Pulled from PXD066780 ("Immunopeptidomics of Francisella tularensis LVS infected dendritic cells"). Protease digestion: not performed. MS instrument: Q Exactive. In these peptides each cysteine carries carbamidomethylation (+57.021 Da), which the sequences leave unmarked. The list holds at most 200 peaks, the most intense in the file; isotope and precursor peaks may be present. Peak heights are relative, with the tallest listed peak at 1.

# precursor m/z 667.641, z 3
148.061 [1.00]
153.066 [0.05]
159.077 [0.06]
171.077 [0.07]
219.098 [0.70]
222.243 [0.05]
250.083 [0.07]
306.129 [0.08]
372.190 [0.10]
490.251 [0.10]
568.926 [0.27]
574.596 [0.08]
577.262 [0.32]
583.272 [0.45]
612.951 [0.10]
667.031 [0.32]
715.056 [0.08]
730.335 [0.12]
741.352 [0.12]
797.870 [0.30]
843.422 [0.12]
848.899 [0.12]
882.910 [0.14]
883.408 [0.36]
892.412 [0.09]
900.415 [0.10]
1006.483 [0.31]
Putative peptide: KNEKDDLYKDSSGNTSAE
Est. probability: 90%
Lower-ranked matches: none in contention
Formula: C81H129N23O36
Monoisotopic mass: 1999.8971 Da
Cleavages seen: 8 of 17
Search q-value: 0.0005
Order not shown by the fragments: K1-E3, K4-D6, K9-N14
Assignments: 148.061 (y1) | 219.098 (y2) | 1006.483 (b8) | 797.870 (b14^2) | 882.910 (b16-H2O^2) | 730.335 (b6) | 843.422 (b7) | 372.190 (b3) | 306.129 (y3) | 159.077 (int. SA)